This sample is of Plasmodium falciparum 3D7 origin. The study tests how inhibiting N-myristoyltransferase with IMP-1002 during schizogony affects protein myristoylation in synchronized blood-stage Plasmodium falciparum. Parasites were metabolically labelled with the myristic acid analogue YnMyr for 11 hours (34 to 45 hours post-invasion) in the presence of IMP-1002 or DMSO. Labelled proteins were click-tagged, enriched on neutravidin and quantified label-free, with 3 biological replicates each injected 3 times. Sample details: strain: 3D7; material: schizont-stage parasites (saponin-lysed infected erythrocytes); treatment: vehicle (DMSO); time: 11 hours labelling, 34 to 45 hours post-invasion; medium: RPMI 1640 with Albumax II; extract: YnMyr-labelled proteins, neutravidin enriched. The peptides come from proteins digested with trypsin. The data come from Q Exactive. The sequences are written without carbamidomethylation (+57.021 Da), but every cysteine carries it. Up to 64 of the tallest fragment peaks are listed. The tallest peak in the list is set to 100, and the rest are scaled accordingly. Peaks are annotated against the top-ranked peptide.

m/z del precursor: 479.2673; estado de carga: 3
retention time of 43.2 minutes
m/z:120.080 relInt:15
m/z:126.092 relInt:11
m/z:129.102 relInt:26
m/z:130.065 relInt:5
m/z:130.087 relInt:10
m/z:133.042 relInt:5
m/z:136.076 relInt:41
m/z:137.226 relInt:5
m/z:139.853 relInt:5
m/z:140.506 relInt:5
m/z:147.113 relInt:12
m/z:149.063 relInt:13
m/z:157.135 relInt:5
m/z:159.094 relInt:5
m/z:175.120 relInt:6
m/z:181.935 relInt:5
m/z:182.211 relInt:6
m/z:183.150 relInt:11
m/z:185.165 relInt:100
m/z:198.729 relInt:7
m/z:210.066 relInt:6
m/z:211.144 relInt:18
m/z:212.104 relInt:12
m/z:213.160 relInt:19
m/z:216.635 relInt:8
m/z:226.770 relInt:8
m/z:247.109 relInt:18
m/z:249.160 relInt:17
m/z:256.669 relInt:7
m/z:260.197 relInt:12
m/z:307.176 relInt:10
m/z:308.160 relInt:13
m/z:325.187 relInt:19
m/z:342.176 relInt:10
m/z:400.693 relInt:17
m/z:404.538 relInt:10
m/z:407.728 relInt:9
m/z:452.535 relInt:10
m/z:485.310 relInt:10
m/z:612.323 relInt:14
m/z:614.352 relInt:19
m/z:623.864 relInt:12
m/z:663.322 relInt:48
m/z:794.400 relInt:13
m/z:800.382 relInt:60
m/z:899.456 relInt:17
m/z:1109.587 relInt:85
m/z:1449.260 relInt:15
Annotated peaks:
133.042 → immonium C(cam)
175.120 → y1
183.150 → internal-PL-CO
185.165 → a2
211.144 → internal-PL
212.104 → internal-NP
213.160 → b2
325.187 → internal-INP
400.693 → y6^2
612.323 → y10^2
663.322 → y5
800.382 → y6
899.456 → y7
1109.587 → y9
Proposed peptide: VINPLVHCITNR
Posterior probability: 99%
Alternative assignments: none close
Modified residues: only the fixed ones | Chemical formula: C62H106N20O17S | Intensity explained: 53% | Source protein: hydroxyethylthiazole kinase (PF3D7_1239600, Q8I527) | Residues: 38-49 | Protein's organism: Plasmodium falciparum | Measured neutral mass: 1434.780 Da